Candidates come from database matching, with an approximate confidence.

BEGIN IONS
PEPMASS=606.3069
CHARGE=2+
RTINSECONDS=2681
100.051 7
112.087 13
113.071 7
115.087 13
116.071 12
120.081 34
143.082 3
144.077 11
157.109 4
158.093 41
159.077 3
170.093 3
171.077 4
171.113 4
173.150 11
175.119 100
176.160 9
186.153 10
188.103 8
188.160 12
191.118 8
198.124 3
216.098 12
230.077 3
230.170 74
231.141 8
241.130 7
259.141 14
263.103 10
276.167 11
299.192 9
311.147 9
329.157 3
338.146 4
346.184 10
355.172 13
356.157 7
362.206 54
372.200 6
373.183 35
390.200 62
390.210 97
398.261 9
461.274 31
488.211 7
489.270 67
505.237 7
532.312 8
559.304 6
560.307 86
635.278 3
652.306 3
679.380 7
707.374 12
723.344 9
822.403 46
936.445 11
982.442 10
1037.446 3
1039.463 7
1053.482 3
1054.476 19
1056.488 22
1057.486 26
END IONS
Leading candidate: [TMT6plex]-C[Carbamidomethyl]VAFDNTR
Confidence in the match: 99%
Mods: a TMT 6/10/11-plex tag on the N-terminus and carbamidomethylation on C1; Chemical formula: C48[13C]4H83N14[15N]O16S; Intensity explained: 75%; Backbone bonds with an ion: 7 of 7; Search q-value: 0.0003; Species: Emiliania huxleyi
Marked peaks:
175.119 y1
390.210 y3
560.307 b3
230.170 whole tag
489.270 b2
390.200 b1
362.206 a1
822.403 b5
158.093 y1-NH3
373.183 y3-NH3
120.081 imm. F
461.274 a2
259.141 y2-NH3
112.087 imm. R-NH3
216.098 internal-NT
707.374 b4
276.167 y2
936.445 b6
263.103 internal-FD
723.344 y6
532.312 a3
188.103 internal-NT-CO
505.237 y4
679.380 a4
488.211 y4-NH3
372.200 y3-H2O
171.113 internal-VA
157.109 y1-H2O
635.278 y5-NH3
230.077 internal-DN
652.306 y5

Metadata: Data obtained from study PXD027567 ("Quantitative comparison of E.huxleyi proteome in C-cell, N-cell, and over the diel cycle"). This one is from Emiliania huxleyi. Digestion of the proteins employed trypsin. Fragmentation: HCD; instrument: Q Exactive HF.